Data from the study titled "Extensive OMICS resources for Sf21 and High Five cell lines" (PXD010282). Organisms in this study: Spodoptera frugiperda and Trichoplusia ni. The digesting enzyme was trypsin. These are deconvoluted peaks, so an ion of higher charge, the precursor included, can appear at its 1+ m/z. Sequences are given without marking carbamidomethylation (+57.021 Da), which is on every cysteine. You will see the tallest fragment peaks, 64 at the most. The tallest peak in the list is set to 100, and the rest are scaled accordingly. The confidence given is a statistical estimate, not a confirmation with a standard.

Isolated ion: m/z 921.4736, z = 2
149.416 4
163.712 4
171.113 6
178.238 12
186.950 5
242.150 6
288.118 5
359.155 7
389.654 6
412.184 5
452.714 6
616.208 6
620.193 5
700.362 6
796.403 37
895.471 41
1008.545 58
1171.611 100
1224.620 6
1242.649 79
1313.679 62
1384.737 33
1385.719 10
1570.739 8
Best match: VATGEAAAYIVSQGTTFR [90%]
Elemental formula: C81H128N22O27
Theoretical neutral mass: 1840.9319 Da
Error: +0.4 ppm
Intensity explained: 84%
Backbone bonds with an ion: 8 of 17
Source protein: Inositol polyphosphate 1-phosphatase (LOC113500690, A0A7E5W9K2)
Protein positions: 262-279
Neutral mass: 1840.933 Da
Annotated peaks: b2 (171.11) | internal TGE (288.12) | internal ATGE (359.16) | y7 (796.40) | y8 (895.47) | y9 (1008.55) | y10 (1171.61) | y11-H2O (1224.62) | y11 (1242.65) | y12 (1313.68) | y13 (1384.74)